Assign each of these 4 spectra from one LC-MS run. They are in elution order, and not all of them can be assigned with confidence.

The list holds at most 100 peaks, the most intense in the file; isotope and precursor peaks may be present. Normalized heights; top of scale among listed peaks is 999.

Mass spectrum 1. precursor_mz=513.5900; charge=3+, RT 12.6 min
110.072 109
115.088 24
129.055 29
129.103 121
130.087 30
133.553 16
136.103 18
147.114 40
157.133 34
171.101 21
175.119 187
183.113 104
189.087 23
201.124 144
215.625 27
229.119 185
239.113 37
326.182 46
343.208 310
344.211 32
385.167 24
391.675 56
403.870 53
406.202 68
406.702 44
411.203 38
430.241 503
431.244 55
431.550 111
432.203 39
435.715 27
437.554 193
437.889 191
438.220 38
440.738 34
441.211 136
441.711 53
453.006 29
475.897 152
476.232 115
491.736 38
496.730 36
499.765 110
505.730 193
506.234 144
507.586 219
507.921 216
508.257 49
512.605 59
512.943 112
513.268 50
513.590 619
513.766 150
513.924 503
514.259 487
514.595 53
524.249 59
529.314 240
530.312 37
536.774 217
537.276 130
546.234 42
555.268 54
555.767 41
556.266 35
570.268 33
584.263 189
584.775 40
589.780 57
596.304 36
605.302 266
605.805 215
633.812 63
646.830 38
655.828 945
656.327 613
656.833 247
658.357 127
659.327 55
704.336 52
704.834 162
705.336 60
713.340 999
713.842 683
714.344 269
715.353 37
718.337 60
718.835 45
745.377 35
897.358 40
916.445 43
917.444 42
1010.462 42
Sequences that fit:
1. LDTHREEEVSPAR (confidence 99%)
Molecular formula: C63H103N21O24
Matched intensity: 83%
Neutral mass: 1537.748 Da
Stretches of unproven order: P11-A12
Fragment assignments: 110.072 is imm. H, 175.119 is y1, 201.124 is a2, 215.625 is y4(2+), 229.119 is b2, 239.113 is int. TH, 326.182 is y3-NH3, 343.208 is y3, 344.211 is y3+i, 403.870 is y10(3+), 430.241 is y4, 431.244 is y4+i, 432.203 is b7-H2O(2+), 437.554 is y11(3+), 437.889 is y11(3+)+i, 438.220 is y11(3+)+2i, 441.211 is b7(2+), 441.711 is b7(2+)+i, 475.897 is y12(3+), 476.232 is y12(3+)+i, 496.730 is b8-H2O(2+), 505.730 is b8(2+), 506.234 is b8(2+)+i, 507.586 is precursor-H2O(3+), 507.921 is precursor-H2O(3+)+i, 508.257 is precursor-H2O(3+)+2i, 513.590 is precursor(3+), 513.924 is precursor(3+)+i, 514.259 is precursor(3+)+2i, 514.595 is precursor(3+)+3i, 529.314 is y5, 536.774 is y9(2+), 537.276 is y9(2+)+i, 555.268 is b9(2+), 555.767 is b9(2+)+i, 556.266 is b9(2+)+2i, 589.780 is b10-H2O(2+), 596.304 is y10-H2O(2+), 605.302 is y10(2+), 605.805 is y10(2+)+i, 646.830 is y11-H2O(2+), 655.828 is y11(2+), 656.327 is y11(2+)+i, 656.833 is y11(2+)+2i, 658.357 is y6, 704.336 is y12-H2O(2+), 704.834 is y12-NH3(2+), 705.336 is y12-NH3(2+)+i, 713.340 is y12(2+), 713.842 is y12(2+)+i, 714.344 is y12(2+)+2i, 916.445 is y8, 917.444 is y8+i, 1010.462 is b8

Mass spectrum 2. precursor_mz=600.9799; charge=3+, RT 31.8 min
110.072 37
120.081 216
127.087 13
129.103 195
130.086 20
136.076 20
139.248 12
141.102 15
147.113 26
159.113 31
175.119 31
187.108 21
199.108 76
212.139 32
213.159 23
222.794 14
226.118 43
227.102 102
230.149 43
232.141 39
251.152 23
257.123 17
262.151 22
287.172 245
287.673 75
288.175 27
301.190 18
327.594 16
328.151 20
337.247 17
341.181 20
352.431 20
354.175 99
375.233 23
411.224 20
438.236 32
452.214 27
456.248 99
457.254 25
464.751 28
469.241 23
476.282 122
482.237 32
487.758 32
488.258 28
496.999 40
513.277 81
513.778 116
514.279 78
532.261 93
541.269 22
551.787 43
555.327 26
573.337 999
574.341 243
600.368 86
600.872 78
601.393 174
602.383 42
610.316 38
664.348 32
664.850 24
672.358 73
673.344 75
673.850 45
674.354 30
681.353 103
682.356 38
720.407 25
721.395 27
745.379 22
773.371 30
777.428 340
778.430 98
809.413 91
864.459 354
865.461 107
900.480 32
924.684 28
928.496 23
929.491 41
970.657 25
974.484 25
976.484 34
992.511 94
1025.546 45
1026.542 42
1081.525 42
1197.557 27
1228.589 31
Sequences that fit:
1. KTPEPGAQQSGFPTLSR (confidence 99%)
Molecular formula: C78H125N23O26
Matched intensity: 72%
Neutral mass: 1799.918 Da
Stretches of unproven order: K1-T2, P3-E4, P5-G6
Fragment assignments: 120.081 is imm. F, 175.119 is y1, 199.108 is int. TP, 212.139 is b2-H2O, 226.118 is int. PGA, 227.102 is int. PE, 230.149 is b2, 257.123 is int. QQ, 262.151 is y2, 287.172 is y5(2+), 287.673 is y5(2+)+i, 288.175 is y5(2+)+2i, 328.151 is int. TPE, 341.181 is b7(2+), 354.175 is int. PGAQ, 375.233 is y3, 438.236 is b4-H2O, 452.214 is int. PEPGA, 456.248 is b4, 457.254 is b4+i, 469.241 is b9(2+), 476.282 is y4, 482.237 is int. PGAQQ, 487.758 is y9-H2O(2+), 488.258 is y9-H2O(2+)+i, 532.261 is b11-H2O(2+), 541.269 is b11(2+), 551.787 is y10-H2O(2+), 555.327 is y5-H2O, 573.337 is y5, 574.341 is y5+i, 610.316 is b6, 664.348 is y13-H2O(2+), 664.850 is y13-H2O(2+)+i, 673.344 is y13(2+), 673.850 is y13(2+)+i, 674.354 is y13(2+)+2i, 681.353 is b7, 682.356 is b7+i, 720.407 is y6, 777.428 is y7, 778.430 is y7+i, 809.413 is b8, 864.459 is y8, 865.461 is y8+i, 992.511 is y9, 1081.525 is b11, 1228.589 is b12

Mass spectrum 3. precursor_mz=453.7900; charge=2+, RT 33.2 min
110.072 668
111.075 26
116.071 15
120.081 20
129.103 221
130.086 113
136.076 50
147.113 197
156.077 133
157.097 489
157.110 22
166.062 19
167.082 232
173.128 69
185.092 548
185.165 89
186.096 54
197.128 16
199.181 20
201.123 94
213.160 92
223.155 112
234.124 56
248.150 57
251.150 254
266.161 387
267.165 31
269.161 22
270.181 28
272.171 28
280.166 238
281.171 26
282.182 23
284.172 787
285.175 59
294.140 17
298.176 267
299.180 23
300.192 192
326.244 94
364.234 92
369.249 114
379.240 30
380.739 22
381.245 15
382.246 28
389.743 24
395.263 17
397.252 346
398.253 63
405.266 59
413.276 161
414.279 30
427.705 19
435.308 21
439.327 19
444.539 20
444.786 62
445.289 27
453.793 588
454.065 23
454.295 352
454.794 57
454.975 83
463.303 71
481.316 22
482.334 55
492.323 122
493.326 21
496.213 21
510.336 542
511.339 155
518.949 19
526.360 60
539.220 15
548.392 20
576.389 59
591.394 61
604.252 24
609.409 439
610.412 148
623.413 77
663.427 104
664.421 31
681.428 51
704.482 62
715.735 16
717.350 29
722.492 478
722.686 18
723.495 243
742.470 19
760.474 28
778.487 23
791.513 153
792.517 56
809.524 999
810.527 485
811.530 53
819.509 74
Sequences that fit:
1. PSLVLIHK (confidence 90%)
Molecular formula: C43H75N11O10
Matched intensity: 79%
Neutral mass: 905.565 Da
Stretches of unproven order: V4-I6
Fragment assignments: 110.072 is imm. H, 111.075 is imm. H+i, 129.103 is y1-H2O, 130.086 is y1-NH3, 147.113 is y1, 157.097 is a2, 167.082 is b2-H2O, 173.128 is int. SL-CO, 185.092 is b2, 185.165 is int. LV-CO, 186.096 is b2+i, 201.123 is int. SL, 213.160 is int. LV, 223.155 is int. IH-CO, 251.150 is int. IH, 266.161 is y2-H2O, 267.165 is y2-H2O+i, 270.181 is a3, 280.166 is b3-H2O, 281.171 is b3-H2O+i, 282.182 is int. SLV-H2O, 284.172 is y2, 285.175 is y2+i, 298.176 is b3, 299.180 is b3+i, 300.192 is int. SLV, 326.244 is int. LVL, 364.234 is int. LIH, 380.739 is b7(2+), 405.266 is y7(2+), 413.276 is int. SLVL, 414.279 is int. SLVL+i, 439.327 is int. LVLI, 444.786 is precursor-H2O(2+), 445.289 is precursor-H2O(2+)+i, 453.793 is precursor(2+), 454.295 is precursor(2+)+i, 454.794 is precursor(2+)+2i, 463.303 is int. VLIH, 492.323 is b5-H2O, 493.326 is b5-H2O+i, 609.409 is y5, 610.412 is y5+i, 623.413 is b6, 722.492 is y6, 723.495 is y6+i, 760.474 is b7, 791.513 is y7-H2O, 792.517 is y7-H2O+i, 809.524 is y7, 810.527 is y7+i, 811.530 is y7+2i

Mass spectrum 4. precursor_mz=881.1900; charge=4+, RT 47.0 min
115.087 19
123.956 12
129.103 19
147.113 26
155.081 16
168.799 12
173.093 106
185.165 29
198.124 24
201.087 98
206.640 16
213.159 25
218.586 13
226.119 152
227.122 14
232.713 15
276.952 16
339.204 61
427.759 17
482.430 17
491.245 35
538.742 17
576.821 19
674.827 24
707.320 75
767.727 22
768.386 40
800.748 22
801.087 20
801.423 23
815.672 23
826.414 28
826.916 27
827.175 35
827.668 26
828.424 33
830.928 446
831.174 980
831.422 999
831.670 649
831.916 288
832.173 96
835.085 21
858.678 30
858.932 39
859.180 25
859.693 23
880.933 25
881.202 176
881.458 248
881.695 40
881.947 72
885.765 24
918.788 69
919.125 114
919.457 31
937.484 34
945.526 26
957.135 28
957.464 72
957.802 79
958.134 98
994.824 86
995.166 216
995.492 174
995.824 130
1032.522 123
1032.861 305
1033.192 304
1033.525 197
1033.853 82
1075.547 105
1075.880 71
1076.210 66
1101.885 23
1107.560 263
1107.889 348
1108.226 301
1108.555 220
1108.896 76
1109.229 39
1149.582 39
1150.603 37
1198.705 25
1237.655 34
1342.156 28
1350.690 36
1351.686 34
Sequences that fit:
1. AEPQLLDTHREEEVSPARDVVEVTISESQEK via the M+1 peak (confidence 75%)
2. AEPQ[Deamidated]LLDTHREEEVSPARDVVEVTISESQEK (confidence 15%)
Neutral mass: 3520.731 Da (M+1 peak)
Fragment assignments for the leading candidate: 129.103 is y1-H2O, 147.113 is y1, 173.093 is a2, 201.087 is b2, 491.245 is y4, 707.320 is y6, 918.788 is y24(3+), 919.125 is y24(3+)+i, 919.457 is y24(3+)+2i, 937.484 is y17(2+), 957.135 is y25(3+), 957.464 is y25(3+)+i, 957.802 is y25(3+)+2i, 958.134 is y25(3+)+3i, 994.824 is y26(3+), 995.166 is y26(3+)+i, 995.492 is y26(3+)+2i, 995.824 is y26(3+)+3i, 1032.522 is y27(3+), 1032.861 is y27(3+)+i, 1033.192 is y27(3+)+2i, 1033.525 is y27(3+)+3i, 1107.560 is y29(3+), 1107.889 is y29(3+)+i, 1108.226 is y29(3+)+2i, 1108.555 is y29(3+)+3i, 1149.582 is y10, 1342.156 is b24-H2O(2+)

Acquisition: Organism of origin: Homo sapiens. The experiment used HCD for fragmentation.